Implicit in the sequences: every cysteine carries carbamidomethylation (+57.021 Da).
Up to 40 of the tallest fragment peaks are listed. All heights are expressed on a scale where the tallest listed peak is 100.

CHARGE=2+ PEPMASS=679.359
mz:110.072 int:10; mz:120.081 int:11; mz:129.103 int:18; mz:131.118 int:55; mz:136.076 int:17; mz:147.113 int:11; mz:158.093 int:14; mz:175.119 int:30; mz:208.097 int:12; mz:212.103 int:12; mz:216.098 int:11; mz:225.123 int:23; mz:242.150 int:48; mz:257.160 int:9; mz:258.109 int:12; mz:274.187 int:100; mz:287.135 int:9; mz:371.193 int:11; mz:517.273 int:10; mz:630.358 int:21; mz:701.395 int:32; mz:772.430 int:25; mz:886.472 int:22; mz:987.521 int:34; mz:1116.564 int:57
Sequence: LQETNAALQDVR (prob. 0.99)
Matched intensity: 76%
Bond coverage: 9 of 11
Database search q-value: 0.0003
Species: Equus caballus
Observed mass: 1356.703 Da
Order not shown by the fragments: L1-Q2, Q9-D10
Peak labels: 158.093 -> y1-NH3; 175.119 -> y1; 216.098 -> internal-TN; 225.123 -> b2-NH3; 242.150 -> b2; 257.160 -> y2-NH3; 258.109 -> internal-QE; 274.187 -> y2; 287.135 -> internal-TNA; 371.193 -> b3; 517.273 -> y4; 630.358 -> y5; 701.395 -> y6; 772.430 -> y7; 886.472 -> y8; 987.521 -> y9; 1116.564 -> y10

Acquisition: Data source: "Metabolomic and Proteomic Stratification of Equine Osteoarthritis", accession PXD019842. The sample material stems from Equus caballus. Sample details: material: synovial fluid; extract: ProteoMiner depleted. Digestion protease: trypsin. Instrument of acquisition: Q Exactive.